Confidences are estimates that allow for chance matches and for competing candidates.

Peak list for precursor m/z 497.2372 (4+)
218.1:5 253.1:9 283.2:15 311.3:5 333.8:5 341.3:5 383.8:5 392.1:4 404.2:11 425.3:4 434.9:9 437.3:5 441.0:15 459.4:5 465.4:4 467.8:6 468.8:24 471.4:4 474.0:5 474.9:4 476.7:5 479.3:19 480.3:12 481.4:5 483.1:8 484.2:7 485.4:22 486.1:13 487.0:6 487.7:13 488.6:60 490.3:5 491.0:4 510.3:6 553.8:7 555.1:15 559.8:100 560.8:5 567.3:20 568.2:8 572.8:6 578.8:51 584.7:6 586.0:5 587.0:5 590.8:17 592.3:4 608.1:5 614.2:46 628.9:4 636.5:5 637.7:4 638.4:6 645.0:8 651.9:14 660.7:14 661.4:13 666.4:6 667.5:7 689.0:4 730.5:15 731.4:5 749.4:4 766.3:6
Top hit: DHAGETSDKIEHVYQTR
ID confidence: 99%
Modified residues: none
Monoisotopic mass: 1984.9239 Da
Precursor error: -2.1 ppm
Observed mass: 1984.920 Da
Residues the ladder does not order: D1-H2, G4-E5, T6-H12, Q15-R17
What each peak is:
404.2,y3
567.3,y4
666.4,y5
555.1,y14+++
578.8,y15+++
253.1,b2
510.3,b5
660.7,b12++
441.0,b12+++
651.9,b12-H2O++
568.2,y4 isotope

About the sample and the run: Organism(s): Magallana gigas. Experimental condition: material: gill mitochondria; extract: phosphoprotein-enriched mitochondrial proteins. Protease for the digest: trypsin. Method used for fragmentation: CID. MS2 resolution: low (0.5 m/z tolerance).